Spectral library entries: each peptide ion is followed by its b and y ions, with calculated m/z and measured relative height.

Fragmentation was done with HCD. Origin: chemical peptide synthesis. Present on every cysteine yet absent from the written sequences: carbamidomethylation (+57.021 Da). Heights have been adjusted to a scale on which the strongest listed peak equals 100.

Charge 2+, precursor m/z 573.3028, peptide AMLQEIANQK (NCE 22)
[147.113,6] [y1]
[203.085,58] [b2]
[275.171,7] [y2]
[316.169,26] [b3]
[389.214,36] [y3]
[415.722,13] [y7++]
[444.228,14] [b4]
[460.251,40] [y4]
[472.264,100] [y8++]
[537.784,12] [y9++]
[686.354,13] [b6]
[702.378,51] [y6]
[757.391,13] [b7]
[830.437,47] [y7]
[871.434,2] [b8]
[943.521,37] [y8]
[999.493,3] [b9]

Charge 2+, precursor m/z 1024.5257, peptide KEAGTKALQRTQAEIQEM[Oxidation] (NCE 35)
[166.053,38] [y1]
[258.145,10] [b2]
[295.096,22] [y2]
[329.182,20] [b3]
[386.203,6] [b4]
[423.154,16] [y3]
[487.251,17] [b5]
[536.238,9] [y4]
[542.317,5] [b10++]
[592.841,4] [b11++]
[615.346,26] [b6]
[656.870,10] [b12++]
[686.383,12] [b7]
[692.389,17] [b13++]
[756.910,100] [b14++]
[799.467,57] [b8]
[813.452,78] [b15++]
[860.438,6] [y15++]
[877.481,82] [b16++]
[895.957,6] [y16++]
[927.526,12] [b9]
[942.003,63] [b17++]
[1083.627,10] [b10]
[1121.526,7] [y9]
[1184.675,10] [b11]
[1249.584,7] [y10]
[1312.733,9] [b12]
[1362.668,5] [y11]
[1383.770,6] [b13]
[1433.705,6] [y12]
[1512.813,11] [b14]
[1625.897,4] [b15]

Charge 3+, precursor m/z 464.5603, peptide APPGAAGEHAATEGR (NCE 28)
[169.097,12] [b2]
[232.140,5] [y2]
[371.186,2] [y7++]
[394.688,2] [b9++]
[462.231,3] [y4]
[499.736,4] [y10++]
[533.268,6] [y5]
[535.255,5] [y11++]
[563.765,14] [y12++]
[604.305,9] [y6]
[612.292,100] [y13++]
[660.818,2] [y14++]
[741.364,6] [y7]
[870.406,1] [y8]
[927.428,4] [y9]
[998.465,2] [y10]

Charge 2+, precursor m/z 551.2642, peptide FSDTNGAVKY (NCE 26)
[182.081,30] [y1]
[235.108,41] [b2]
[310.176,49] [y2]
[350.135,12] [b3]
[409.245,11] [y3]
[434.214,2] [y8++]
[451.182,9] [b4]
[460.727,4] [b9++]
[477.730,2] [y9++]
[480.282,4] [y4]
[537.303,16] [y5]
[565.225,4] [b5]
[622.247,2] [b6]
[651.346,20] [y6]
[693.284,8] [b7]
[752.394,27] [y7]
[792.352,18] [b8]
[867.421,100] [y8]
[920.447,8] [b9]
[954.453,95] [y9]